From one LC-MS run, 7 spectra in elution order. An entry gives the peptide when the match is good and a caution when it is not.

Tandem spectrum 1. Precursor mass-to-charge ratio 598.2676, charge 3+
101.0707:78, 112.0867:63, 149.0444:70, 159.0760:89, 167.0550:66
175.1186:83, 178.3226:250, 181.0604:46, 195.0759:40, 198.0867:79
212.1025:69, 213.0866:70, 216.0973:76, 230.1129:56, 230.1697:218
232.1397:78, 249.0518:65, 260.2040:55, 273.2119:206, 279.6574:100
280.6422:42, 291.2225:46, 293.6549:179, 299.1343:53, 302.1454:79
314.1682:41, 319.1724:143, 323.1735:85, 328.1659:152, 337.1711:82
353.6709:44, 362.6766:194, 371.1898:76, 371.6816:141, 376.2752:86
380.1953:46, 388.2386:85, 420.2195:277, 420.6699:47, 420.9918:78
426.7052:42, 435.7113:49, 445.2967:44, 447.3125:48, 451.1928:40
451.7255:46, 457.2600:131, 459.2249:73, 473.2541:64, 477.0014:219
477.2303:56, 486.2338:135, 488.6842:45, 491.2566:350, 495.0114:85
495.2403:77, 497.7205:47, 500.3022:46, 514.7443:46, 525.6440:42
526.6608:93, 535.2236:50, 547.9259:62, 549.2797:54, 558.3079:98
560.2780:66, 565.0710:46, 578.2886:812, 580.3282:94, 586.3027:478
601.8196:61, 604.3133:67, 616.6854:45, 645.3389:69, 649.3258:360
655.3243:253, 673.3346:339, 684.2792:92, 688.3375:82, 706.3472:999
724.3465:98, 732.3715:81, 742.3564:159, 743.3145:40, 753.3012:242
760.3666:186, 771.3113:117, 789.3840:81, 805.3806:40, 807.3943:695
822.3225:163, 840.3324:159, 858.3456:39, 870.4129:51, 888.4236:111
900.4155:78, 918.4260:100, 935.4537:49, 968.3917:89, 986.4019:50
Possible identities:
* (tmt)-TGS(ph)ESSQTGASATSGR 90%
* (tmt)-T(ph)GSESSQTGASATSGR 5%
Chemical formula: C63[13C]4H115N21[15N]O33P | Source protein: Eukaryotic translation initiation factor 4B (Eif4b, Q8BGD9) | Protein's organism: Mus musculus | Residues whose order the peaks leave open: T1-G2, S3-E4
Marked peaks (first sequence): 175.1186 is y1+, 232.1397 is y2+, 319.1724 is y3+, 420.2195 is y4+, 491.2566 is y5+, 578.2886 is y6+, 649.3258 is y7+, 706.3472 is y8+, 807.3943 is y9+, 935.4537 is y10+, 388.2386 is b2+, 684.2792 is b4+, 771.3113 is b5+, 858.3456 is b6+, 986.4019 is b7+, 302.1454 is y3-NH3+, 560.2780 is y6-H2O+, 280.6422 is y6-H2O++, 688.3375 is y8-H2O+, 789.3840 is y9-H2O+, 918.4260 is y10-NH3+, 459.2249 is y10-H2O++, 457.2600 is b3-H3PO4+, 586.3027 is b4-H3PO4+, 673.3346 is b5-H3PO4+, 753.3012 is b5-H2O+, 760.3666 is b6-H3PO4+, 840.3324 is b6-H2O+, 888.4236 is b7-H3PO4+, 968.3917 is b7-H2O+, 743.3145 is a5+, 159.0760 is int(TG), 198.0867 is int(SQ-H2O), 212.1025 is int(QT-H2O), 216.0973 is int(SQ), 230.1129 is int(QT), 101.0707 is Q immonium, 112.0867 is R-NH3 immonium, 230.1697 is cleaved tag

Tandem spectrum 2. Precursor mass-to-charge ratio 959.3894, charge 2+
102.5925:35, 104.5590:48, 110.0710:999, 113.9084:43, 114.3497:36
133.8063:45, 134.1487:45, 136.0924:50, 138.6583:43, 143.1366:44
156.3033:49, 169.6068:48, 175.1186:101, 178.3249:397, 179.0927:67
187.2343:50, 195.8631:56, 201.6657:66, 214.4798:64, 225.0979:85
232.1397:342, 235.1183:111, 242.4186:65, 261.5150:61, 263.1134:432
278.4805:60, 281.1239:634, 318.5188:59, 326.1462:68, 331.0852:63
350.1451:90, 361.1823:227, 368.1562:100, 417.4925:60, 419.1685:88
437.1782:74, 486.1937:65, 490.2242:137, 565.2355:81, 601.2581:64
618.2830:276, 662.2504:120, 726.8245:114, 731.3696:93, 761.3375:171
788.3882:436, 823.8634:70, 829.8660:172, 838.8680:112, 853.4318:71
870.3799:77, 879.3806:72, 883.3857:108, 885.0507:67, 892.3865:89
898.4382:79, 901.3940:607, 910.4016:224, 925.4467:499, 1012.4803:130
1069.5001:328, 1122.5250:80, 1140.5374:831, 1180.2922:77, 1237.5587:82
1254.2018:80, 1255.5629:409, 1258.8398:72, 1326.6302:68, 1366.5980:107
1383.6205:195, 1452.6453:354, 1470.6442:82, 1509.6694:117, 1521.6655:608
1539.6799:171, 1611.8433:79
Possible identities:
* (ac)-THSS(ph)QDAGSHGIQEEGR 98%
Chemical formula: C72H113N26O34P | Source protein: Leucine-rich single-pass membrane protein 1 (Lsmem1, Q3UQS2) | Protein's organism: Mus musculus | Residues whose order the peaks leave open: T1-H2
Marked peaks: 175.1186 is y1+, 232.1397 is y2+, 361.1823 is y3+, 490.2242 is y4+, 618.2830 is y5+, 731.3696 is y6+, 788.3882 is y7+, 925.4467 is y8+, 1012.4803 is y9+, 1069.5001 is y10+, 1140.5374 is y11+, 1255.5629 is y12+, 1383.6205 is y13+, 281.1239 is b2+, 368.1562 is b3+, 601.2581 is y5-NH3+, 1122.5250 is y11-H2O+, 1237.5587 is y12-H2O+, 1366.5980 is y13-NH3+, 1452.6453 is y14-H3PO4+, 726.8245 is y14-H3PO4++, 1539.6799 is y15-H3PO4+, 838.8680 is y16-H3PO4++, 263.1134 is b2-H2O+, 350.1451 is b3-H2O+, 437.1782 is b4-H3PO4+, 565.2355 is b5-H3PO4+, 910.4016 is parent-H3PO4++, 225.0979 is int(HS), 110.0710 is H immonium

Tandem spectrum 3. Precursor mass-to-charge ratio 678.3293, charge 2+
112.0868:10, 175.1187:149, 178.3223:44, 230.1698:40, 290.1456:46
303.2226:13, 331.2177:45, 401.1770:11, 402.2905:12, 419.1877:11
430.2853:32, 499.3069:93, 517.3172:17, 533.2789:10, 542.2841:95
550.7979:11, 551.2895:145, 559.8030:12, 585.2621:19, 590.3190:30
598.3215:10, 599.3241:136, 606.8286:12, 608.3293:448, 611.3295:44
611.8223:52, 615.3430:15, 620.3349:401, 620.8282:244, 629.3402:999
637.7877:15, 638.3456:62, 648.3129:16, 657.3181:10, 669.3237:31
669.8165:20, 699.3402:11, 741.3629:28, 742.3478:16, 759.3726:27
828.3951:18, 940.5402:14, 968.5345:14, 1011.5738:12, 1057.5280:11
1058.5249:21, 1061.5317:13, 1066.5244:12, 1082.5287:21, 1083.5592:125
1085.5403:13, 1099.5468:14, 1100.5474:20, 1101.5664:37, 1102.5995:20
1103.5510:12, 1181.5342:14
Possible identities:
* (tmt)-TVS(ph)PSREDR 95%
Chemical formula: C49[13C]4H92N16[15N]O22P | Source protein: Acetyl-CoA carboxylase 2 (Acacb, E9Q4Z2) | Protein's organism: Mus musculus | Residues whose order the peaks leave open: P4-R6
Marked peaks: 175.1187 is y1+, 290.1456 is y2+, 419.1877 is y3+, 759.3726 is y6+, 331.2177 is b1+, 430.2853 is b2+, 1181.5342 is b8+, 401.1770 is y3-H2O+, 741.3629 is y6-H2O+, 742.3478 is y6-NH3+, 828.3951 is y7-H3PO4+, 499.3069 is b3-H3PO4+, 968.5345 is b7-H3PO4+, 1083.5592 is b8-H3PO4+, 542.2841 is b8-H3PO4++, 303.2226 is a1+, 402.2905 is a2+, 629.3402 is parent-H3PO4++, 669.3237 is parent-H2O++, 669.8165 is parent-NH3++, 585.2621 is int(PSRED), 112.0868 is R-NH3 immonium, 230.1698 is cleaved tag

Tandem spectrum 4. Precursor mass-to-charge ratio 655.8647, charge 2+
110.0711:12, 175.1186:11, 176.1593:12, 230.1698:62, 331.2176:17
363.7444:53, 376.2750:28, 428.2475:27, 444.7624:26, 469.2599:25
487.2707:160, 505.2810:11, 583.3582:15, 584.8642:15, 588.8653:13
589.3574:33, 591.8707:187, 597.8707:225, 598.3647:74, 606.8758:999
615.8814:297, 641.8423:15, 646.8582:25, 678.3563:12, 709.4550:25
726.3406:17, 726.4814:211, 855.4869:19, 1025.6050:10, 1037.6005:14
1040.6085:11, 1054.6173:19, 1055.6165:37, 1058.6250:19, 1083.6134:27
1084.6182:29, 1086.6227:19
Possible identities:
* (tmt)-TSS(ph)PPRK(tmt) 80%
* (tmt)-TS(ph)SPPRK(tmt) 10%
Marked peaks (first sequence): 376.2750 is y1+, 726.4814 is y4+, 363.7444 is y4++, 331.2176 is b1+, 709.4550 is y4-NH3+, 487.2707 is b3-H3PO4+, 606.8758 is parent-H3PO4++, 646.8582 is parent-H2O++, 230.1698 is cleaved tag

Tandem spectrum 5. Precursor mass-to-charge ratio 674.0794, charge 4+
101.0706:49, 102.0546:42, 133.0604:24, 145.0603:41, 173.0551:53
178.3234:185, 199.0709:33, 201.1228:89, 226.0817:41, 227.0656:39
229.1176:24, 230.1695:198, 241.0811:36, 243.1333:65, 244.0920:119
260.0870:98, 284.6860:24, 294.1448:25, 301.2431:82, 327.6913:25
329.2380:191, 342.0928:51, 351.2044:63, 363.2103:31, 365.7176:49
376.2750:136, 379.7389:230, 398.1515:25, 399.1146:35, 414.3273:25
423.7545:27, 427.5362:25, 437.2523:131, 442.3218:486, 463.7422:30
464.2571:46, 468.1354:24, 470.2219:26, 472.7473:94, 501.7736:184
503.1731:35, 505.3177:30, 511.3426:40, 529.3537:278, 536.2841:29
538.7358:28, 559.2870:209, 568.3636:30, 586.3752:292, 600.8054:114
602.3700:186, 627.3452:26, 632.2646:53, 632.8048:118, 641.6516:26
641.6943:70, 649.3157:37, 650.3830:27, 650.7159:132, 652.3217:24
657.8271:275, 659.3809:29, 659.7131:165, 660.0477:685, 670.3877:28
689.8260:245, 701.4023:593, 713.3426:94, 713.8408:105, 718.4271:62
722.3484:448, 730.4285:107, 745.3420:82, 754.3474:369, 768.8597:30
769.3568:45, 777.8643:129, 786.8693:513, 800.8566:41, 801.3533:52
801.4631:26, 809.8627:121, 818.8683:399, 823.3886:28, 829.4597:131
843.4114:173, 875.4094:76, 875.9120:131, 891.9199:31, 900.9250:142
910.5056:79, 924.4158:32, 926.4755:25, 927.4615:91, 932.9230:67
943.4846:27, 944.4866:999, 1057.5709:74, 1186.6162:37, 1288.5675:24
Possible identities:
* (tmt)-VISGDQDLEENM(ox)DEDRPEK(tmt) 99%
Chemical formula: C105[13C]8H183N27[15N]2O44S | Source protein: NudC domain-containing protein 1 (Nudcd1, Q6PIP5) | Protein's organism: Mus musculus | Residues whose order the peaks leave open: none
Marked peaks: 376.2750 is y1+, 505.3177 is y2+, 602.3700 is y3+, 379.7389 is y4++, 437.2523 is y5++, 501.7736 is y6++, 559.2870 is y7++, 632.8048 is y8++, 689.8260 is y9++, 754.3474 is y10++, 818.8683 is y11++, 875.4094 is y12++, 932.9230 is y13++, 329.2380 is b1+, 442.3218 is b2+, 529.3537 is b3+, 586.3752 is b4+, 701.4023 is b5+, 829.4597 is b6+, 944.4866 is b7+, 1057.5709 is b8+, 1186.6162 is b9+, 600.8054 is y8-CH4SO++, 657.8271 is y9-CH4SO++, 722.3484 is y10-CH4SO++, 745.3420 is y10-H2O++, 786.8693 is y11-CH4SO++, 809.8627 is y11-H2O++, 843.4114 is y12-CH4SO++, 900.9250 is y13-CH4SO++, 924.4158 is y13-NH3++, 511.3426 is b3-H2O+, 568.3636 is b4-H2O+, 926.4755 is b7-H2O+, 927.4615 is b7-NH3+, 301.2431 is a1+, 414.3273 is a2+, 801.4631 is a6+, 145.0603 is int(SG), 173.0551 is int(GD), 201.1228 is int(IS), 229.1176 is int(DL), 243.1333 is int(LE), 244.0920 is int(DQ), 260.0870 is int(SGD), 101.0706 is Q immonium, 102.0546 is E immonium, 230.1695 is cleaved tag, 875.9120 is y12++ isotope

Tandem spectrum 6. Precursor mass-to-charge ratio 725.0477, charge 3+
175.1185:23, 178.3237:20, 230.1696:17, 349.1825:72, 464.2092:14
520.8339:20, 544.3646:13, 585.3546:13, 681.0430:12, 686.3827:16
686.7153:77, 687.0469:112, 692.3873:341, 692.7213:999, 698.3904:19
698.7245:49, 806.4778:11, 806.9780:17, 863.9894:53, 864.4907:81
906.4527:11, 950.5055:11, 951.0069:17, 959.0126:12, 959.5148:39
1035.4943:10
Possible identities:
* (tmt)-K(tmt)IS(ph)RDELSLEDSSR 90%
Chemical formula: C82[13C]8H156N23[15N]2O34P | Source protein: Stromal interaction molecule 2 (Stim2, P83093) | Protein's organism: Mus musculus | Residues whose order the peaks leave open: K1-D5, L7-E10
Marked peaks: 175.1185 is y1+, 349.1825 is y3+, 464.2092 is y4+, 906.4527 is y8+, 1035.4943 is y9+, 520.8339 is b5-H3PO4++, 585.3546 is b6-H3PO4++, 806.4778 is b10-H3PO4++, 863.9894 is b11-H3PO4++, 692.3873 is parent-H3PO4+++, 230.1696 is cleaved tag, 806.9780 is b10-H3PO4++ isotope, 864.4907 is b11-H3PO4++ isotope

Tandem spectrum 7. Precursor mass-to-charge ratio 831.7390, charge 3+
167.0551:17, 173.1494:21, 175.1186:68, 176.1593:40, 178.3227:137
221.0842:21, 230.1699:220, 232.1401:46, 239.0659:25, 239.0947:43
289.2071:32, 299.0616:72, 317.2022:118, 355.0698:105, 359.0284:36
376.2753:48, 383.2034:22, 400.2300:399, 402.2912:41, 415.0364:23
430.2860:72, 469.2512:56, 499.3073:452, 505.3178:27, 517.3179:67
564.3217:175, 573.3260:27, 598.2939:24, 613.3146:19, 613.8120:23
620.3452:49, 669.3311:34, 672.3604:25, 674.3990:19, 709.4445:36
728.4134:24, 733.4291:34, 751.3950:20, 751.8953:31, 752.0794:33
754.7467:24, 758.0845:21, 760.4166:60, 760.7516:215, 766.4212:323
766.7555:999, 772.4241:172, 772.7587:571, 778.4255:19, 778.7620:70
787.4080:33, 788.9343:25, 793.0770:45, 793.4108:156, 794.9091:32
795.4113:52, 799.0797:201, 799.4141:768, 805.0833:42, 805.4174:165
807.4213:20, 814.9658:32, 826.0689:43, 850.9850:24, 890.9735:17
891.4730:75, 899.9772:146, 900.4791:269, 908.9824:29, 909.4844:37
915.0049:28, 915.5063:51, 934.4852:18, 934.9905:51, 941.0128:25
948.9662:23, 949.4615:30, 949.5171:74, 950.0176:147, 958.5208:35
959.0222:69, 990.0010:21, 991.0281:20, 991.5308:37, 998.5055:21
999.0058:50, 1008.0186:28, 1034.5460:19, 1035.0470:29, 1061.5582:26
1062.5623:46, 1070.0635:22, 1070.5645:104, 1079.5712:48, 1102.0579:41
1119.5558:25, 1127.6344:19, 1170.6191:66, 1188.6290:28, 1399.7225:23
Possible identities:
* (tmt)-SLS(ph)PLSGTTDTK(tmt)AES(ph)PAGR 99%
Chemical formula: C93[13C]8H173N25[15N]2O41P2 | Source protein: Apoptotic chromatin condensation inducer in the nucleus (Acin1, Q9JIX8) | Protein's organism: Mus musculus | Residues whose order the peaks leave open: P4-L5, S6-D10, T11-S15, P16-A17
Marked peaks: 175.1186 is y1+, 232.1401 is y2+, 400.2300 is y4+, 613.3146 is y9++, 948.9662 is y16++, 317.2022 is b1+, 430.2860 is b2+, 807.4213 is b5+, 383.2034 is y4-NH3+, 469.2512 is y5-H3PO4+, 598.2939 is y6-H3PO4+, 669.3311 is y7-H3PO4+, 1127.6344 is y9-H3PO4+, 564.3217 is y9-H3PO4++, 672.3604 is y11-H3PO4++, 751.3950 is y13-H3PO4++, 794.9091 is y14-H3PO4++, 899.9772 is y16-H3PO4++, 499.3073 is b3-H3PO4+, 709.4445 is b5-H3PO4+, 1170.6191 is b10-H3PO4+, 814.9658 is b12-H3PO4++, 915.0049 is b14-H3PO4++, 998.5055 is b15-H3PO4++, 289.2071 is a1+, 402.2912 is a2+, 799.0797 is parent-H3PO4+++, 826.0689 is parent-NH3+++, 230.1699 is cleaved tag, 613.8120 is y9++ isotope, 751.8953 is y13-H3PO4++ isotope, 795.4113 is y14-H3PO4++ isotope, 900.4791 is y16-H3PO4++ isotope, 915.5063 is b14-H3PO4++ isotope, 949.4615 is y16++ isotope, 999.0058 is b15-H3PO4++ isotope

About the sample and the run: organism=Mus musculus. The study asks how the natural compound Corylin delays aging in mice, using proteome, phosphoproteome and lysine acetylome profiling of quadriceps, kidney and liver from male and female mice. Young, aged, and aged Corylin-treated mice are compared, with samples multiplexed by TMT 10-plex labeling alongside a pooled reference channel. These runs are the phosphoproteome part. Experimental condition: strain: C57BL/6J; material: quadriceps muscle; extract: TiO2 phosphopeptide enrichment (acetyl-lysine flow-through); sex: female; mixed groups: young, aged, aged + Corylin, pooled reference. The peptides result from digestion with trypsin. The data come from Orbitrap Fusion Lumos.